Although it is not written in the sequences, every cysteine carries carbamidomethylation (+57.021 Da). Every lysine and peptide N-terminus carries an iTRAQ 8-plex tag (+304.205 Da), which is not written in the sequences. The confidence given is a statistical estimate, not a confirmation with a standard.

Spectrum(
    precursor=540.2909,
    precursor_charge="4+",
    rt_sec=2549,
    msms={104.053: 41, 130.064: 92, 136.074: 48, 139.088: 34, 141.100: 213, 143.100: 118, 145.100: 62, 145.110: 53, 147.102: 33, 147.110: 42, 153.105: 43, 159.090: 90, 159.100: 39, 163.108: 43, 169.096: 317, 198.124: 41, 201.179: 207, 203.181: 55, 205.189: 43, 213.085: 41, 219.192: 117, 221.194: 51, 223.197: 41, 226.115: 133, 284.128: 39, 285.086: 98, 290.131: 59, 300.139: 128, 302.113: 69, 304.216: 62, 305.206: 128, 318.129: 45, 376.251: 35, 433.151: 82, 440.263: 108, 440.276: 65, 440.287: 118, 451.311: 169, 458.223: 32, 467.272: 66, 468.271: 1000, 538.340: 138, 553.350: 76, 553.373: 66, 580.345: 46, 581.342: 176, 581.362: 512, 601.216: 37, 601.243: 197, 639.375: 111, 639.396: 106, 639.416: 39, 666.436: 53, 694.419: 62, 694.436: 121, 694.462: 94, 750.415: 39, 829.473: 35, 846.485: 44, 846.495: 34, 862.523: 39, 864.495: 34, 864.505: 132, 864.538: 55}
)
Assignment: YLLPAMWDPQTSK
How sure: 0.99
Calculated monoisotopic mass: 2157.1754 Da; Precursor mass error: -18.9 ppm; Matched intensity: 63%; Cleavages seen: 8 of 12; Measured neutral mass: 2157.134 Da; Residues whose order the peaks leave open: P4-A5, M6-D8, P9-Q10
Annotation: y1 (451.311), y2 (538.340), y3 (639.396), y5 (864.505), b1 (468.271), b2 (581.362), b3 (694.436), b5 (862.523), y4-NH3 (750.415), y5-H2O (846.495), a1 (440.276), a2 (553.373), a3 (666.436), PA-CO internal (141.100), PA internal (169.096), PQ-CO internal (198.124), DP internal (213.085), PQ internal (226.115), MW-CO internal (290.131), PAM internal (300.139), WD internal (302.113), MW internal (318.129), MWD internal (433.151), PAMWD internal (601.243), immonium M (104.053), immonium Y (136.074), immonium W (159.090), tag ion (305.206)

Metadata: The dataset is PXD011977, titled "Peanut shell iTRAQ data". Source species: Arachis hypogaea. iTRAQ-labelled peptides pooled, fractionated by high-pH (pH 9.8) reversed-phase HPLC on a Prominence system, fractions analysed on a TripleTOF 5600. Sample details: run type: fraction series; material: shell; extract: high-pH reversed-phase peptide fraction; itraq channels: mixed treatment conditions. Digestion was done with trypsin. Note that the instrument was TripleTOF 5600.